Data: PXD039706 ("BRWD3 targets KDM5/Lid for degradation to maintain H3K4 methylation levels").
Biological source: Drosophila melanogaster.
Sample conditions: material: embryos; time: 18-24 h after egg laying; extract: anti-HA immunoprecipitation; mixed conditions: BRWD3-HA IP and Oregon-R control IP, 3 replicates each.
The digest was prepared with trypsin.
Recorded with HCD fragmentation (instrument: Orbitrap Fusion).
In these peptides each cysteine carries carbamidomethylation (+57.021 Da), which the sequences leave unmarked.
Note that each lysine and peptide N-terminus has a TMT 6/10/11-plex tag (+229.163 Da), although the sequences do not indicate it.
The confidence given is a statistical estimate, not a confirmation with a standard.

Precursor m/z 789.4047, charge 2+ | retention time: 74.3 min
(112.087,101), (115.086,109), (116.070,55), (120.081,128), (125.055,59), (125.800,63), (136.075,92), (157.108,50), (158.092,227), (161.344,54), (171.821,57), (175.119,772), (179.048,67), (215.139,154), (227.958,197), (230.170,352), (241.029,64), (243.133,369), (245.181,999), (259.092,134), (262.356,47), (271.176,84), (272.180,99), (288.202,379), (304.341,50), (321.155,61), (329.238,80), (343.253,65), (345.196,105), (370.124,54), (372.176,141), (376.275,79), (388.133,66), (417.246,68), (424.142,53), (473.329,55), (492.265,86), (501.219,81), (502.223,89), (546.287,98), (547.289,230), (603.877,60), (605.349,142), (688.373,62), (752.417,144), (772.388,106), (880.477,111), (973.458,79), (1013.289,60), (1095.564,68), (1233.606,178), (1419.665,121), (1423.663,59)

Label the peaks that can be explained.
175.119  y1 +R
973.458  y7
1233.606  y9 +FL
345.196  b1 +D
492.265  b2 +F
605.349  b3 +L
752.417  b4 +F
880.477  b5 +Q
157.108  y1-H2O
158.092  y1-NH3
321.155  y2-NH3
112.087  imm. R-NH3
120.081  imm. F
136.075  imm. Y
230.170  tag ion

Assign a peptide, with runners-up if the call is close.
DFLFQQTMYR (99%)